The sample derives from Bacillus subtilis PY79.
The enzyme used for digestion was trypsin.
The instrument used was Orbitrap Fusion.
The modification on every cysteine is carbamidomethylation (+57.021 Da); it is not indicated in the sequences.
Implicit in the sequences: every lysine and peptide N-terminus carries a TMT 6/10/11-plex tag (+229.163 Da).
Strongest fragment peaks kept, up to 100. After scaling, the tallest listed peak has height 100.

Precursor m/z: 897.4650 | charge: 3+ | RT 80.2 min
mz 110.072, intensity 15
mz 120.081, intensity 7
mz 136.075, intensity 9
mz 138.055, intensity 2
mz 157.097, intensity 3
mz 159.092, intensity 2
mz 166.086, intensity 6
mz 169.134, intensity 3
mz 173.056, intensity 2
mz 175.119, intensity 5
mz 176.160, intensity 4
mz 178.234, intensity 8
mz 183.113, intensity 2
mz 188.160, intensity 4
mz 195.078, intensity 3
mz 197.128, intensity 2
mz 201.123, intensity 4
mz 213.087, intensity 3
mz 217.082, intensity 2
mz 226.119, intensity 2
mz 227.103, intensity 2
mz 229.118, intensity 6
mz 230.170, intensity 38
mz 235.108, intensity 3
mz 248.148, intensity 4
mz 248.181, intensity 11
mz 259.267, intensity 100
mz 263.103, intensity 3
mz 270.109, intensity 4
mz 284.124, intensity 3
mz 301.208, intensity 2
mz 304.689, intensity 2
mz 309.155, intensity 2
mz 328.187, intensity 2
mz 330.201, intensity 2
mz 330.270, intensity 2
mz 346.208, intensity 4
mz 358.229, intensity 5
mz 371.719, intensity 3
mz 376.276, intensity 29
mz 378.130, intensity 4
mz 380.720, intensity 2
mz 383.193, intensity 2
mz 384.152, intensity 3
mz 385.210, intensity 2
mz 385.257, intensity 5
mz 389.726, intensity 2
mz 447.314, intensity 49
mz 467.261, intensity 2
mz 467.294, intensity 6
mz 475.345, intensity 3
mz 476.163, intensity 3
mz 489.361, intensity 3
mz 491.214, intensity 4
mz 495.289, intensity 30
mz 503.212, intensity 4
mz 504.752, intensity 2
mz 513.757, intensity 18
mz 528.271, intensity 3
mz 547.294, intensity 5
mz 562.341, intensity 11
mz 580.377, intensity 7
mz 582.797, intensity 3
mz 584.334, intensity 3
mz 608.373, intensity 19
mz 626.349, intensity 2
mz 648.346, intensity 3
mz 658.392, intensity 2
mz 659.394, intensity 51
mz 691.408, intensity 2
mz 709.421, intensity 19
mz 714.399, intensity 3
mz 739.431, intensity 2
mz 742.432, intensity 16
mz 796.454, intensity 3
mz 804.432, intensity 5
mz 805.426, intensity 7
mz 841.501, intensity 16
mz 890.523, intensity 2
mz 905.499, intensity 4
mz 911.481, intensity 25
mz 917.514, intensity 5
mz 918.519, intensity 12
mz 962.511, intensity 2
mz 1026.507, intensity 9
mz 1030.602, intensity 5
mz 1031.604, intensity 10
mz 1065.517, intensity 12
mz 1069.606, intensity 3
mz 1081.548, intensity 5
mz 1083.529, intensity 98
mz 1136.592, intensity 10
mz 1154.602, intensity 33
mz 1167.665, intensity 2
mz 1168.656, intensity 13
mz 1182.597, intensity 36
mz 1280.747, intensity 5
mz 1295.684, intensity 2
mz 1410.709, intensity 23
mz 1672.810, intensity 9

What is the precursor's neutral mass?
It is 2689.373 Da, since (m/z − 1.00728) × 3 gives that value.

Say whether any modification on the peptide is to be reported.
Yes, as follows: oxidation on M17 and deamidation on N19.

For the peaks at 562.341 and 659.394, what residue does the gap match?
Subtraction gives 97.053, which matches the residue mass of proline (P) (97.053).

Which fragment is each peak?
mz,ion
1083.529,b9
659.394,y4
447.314,y2
230.170,cleaved tag
1182.597,b10
1154.602,a10
495.289,b3
376.276,y1
911.481,b7
1410.709,b12
709.421,b5
608.373,b4
513.757,b8++
742.432,y5-CH4SO
841.501,y6-CH4SO
110.072,Imm-H
1065.517,b9-H2O
562.341,y3
1672.810,b14
1026.507,b8
120.081,Imm-F
580.377,a4
467.294,a3
229.118,internal LD
804.432,y12++
358.229,b2
201.123,internal LD-CO
346.208,b5-H2O++
491.214,internal LDFD
248.148,b3++
905.499,y6
378.130,internal DFD
796.454,b6
582.797,b10-H2O++
648.346,b11++
157.097,internal GV
213.087,internal PN[+0.9840]
284.124,internal PN[+0.9840]A
235.108,internal DF-CO
263.103,internal DF
1069.606,y8-CH4SO
691.408,b5-H2O
301.208,b1
389.726,b6-H2O++
504.752,b8-H2O++
304.689,b4++
328.187,internal VLD
1295.684,b11
330.201,y4++
173.056,internal DG
385.210,internal DGVL

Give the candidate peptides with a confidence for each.
AGHITSDDGVLDFDIVM[+15.9949]PN[+0.9840]AK (0.99)

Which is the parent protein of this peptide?
Organic hydroperoxide resistance protein OhrB (ohrB, P80242), residues 15 to 35.